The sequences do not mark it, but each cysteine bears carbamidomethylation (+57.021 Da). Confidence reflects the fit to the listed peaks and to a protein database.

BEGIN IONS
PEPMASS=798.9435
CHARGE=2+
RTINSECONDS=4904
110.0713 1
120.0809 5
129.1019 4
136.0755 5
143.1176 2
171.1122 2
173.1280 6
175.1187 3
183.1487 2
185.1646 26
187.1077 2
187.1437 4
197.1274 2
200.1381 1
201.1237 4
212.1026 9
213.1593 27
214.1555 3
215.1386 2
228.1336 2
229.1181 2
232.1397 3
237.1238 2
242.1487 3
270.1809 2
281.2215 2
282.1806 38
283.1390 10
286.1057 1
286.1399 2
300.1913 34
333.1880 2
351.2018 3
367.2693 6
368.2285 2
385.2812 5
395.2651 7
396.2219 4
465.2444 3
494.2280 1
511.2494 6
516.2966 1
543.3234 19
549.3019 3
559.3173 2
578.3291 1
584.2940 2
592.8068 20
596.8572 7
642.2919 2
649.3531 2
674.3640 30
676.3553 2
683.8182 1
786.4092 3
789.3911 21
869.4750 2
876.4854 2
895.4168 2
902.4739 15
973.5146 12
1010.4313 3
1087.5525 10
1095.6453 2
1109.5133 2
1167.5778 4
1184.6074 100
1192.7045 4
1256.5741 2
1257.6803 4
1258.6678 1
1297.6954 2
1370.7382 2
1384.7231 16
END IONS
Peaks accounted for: {"173.1280": "SL-CO internal", "175.1187": "y1", "185.1646": "a2", "187.1077": "VS internal", "201.1237": "SL internal", "212.1026": "PN internal", "213.1593": "b2", "229.1181": "LD internal", "232.1397": "y2", "282.1806": "b3-H2O", "283.1390": "PNA internal", "300.1913": "b3", "333.1880": "y3", "395.2651": "b4-H2O", "396.2219": "LPNA internal", "511.2494": "PNALD internal", "543.3234": "y5", "584.2940": "y11-NH3²⁺", "592.8068": "y11²⁺", "642.2919": "PNALDM internal", "649.3531": "y12²⁺", "674.3640": "y6", "789.3911": "y7", "902.4739": "y8", "973.5146": "y9", "1087.5525": "y10", "1167.5778": "y11-NH3", "1184.6074": "y11", "1297.6954": "y12", "1384.7231": "y13"}
Possible identities:
#1 LVSLPNALDMPLTGR, 99%
Mass error: +1.2 ppm
Share of listed intensity explained: 79%
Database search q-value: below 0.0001
Organism: Nasonia vitripennis
Probably mixed in: TIQFVDWCPTGFK, 2+, precursor 799.89. Ions: b2 215.1386, y3 351.2018, y5 549.3019, y7 895.4168, y8 1010.4313, y9 1109.5133, y10 1256.5741

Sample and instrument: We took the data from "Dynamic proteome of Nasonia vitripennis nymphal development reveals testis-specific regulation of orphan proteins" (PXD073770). In terms of species, the sample is from Nasonia vitripennis. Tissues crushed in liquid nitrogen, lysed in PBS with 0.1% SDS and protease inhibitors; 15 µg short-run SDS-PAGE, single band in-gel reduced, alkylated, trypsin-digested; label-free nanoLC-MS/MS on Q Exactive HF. Digestion was done with trypsin. The measurements were made on Q Exactive HF.